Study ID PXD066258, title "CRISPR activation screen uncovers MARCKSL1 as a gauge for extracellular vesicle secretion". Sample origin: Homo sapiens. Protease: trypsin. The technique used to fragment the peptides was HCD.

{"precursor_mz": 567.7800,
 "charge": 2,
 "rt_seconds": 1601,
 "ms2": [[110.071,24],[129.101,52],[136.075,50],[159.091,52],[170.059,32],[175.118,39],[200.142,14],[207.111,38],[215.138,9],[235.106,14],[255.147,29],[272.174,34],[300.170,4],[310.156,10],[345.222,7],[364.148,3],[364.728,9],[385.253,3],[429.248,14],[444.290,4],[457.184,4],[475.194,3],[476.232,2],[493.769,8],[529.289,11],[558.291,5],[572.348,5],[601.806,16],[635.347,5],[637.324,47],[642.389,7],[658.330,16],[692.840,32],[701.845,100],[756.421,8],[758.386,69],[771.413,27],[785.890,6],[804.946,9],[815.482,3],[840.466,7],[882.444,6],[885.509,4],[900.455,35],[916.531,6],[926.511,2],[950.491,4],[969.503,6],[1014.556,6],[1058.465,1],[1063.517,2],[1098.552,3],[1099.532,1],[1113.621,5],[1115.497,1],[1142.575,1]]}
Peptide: AYELEK(bio)R
Certainty: about even
Competing matches: AYEIEK(bio)R (about even)
What each peak is (first sequence):
imm. Y 136.075
y1 175.118
a2 207.111
b2 235.106
b3 364.148
y2 529.289
y3 658.330
y4 771.413
y5-H2O 882.444
y5 900.455
y6 1063.517